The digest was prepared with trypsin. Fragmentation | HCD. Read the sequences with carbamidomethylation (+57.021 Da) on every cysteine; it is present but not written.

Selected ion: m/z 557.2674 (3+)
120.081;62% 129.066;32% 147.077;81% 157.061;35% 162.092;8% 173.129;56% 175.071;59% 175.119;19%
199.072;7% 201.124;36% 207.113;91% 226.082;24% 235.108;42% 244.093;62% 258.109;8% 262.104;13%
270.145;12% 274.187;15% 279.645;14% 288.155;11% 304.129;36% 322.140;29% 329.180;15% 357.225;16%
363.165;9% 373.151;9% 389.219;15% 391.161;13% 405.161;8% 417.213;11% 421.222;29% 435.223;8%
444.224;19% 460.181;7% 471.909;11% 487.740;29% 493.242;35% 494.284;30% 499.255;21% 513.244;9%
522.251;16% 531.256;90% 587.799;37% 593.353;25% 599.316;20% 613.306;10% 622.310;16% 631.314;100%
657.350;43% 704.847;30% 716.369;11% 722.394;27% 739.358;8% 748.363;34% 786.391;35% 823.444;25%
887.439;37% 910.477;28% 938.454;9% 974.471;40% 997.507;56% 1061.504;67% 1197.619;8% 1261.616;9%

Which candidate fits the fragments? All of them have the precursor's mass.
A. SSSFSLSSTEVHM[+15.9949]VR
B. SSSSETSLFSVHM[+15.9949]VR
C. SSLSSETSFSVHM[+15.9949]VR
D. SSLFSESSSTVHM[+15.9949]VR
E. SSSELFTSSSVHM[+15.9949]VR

Choice A (SSSFSLSSTEVHM[+15.9949]VR).

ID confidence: near certain
Fragment assignments: y1 at 175.119; y2 at 274.187; y3 at 421.222; y4++ at 279.645; y5 at 657.350; y5++ at 329.180; y6 at 786.391; y7 at 887.439; y7++ at 444.224; y8 at 974.471; y8++ at 487.740; y9 at 1061.504; y9++ at 531.256; y10++ at 587.799; y11 at 1261.616; y11++ at 631.314; y12++ at 704.847; y13++ at 748.363; b2 at 175.071; b3 at 262.104; y3-CH4SO at 357.225; y4-CH4SO at 494.284; y5-CH4SO at 593.353; y6-CH4SO at 722.394; y7-CH4SO at 823.444; y7-H2O++ at 435.223; y8-CH4SO at 910.477; y9-CH4SO at 997.507; y9-CH4SO++ at 499.255; y9-H2O++ at 522.251; y11-CH4SO at 1197.619; y11-CH4SO++ at 599.316; y11-H2O++ at 622.310; y13-CH4SO++ at 716.369; y13-H2O++ at 739.358; b2-H2O at 157.061; b3-H2O at 244.093; b4-H2O at 391.161; a2 at 147.077; int SL-CO at 173.129; int SL at 201.124; int SF-CO at 207.113; int SF at 235.108; int SLS-H2O at 270.145; int SLS at 288.155; int SSF-H2O at 304.129; int SSF at 322.140; int SSTE at 405.161; immonium F at 120.081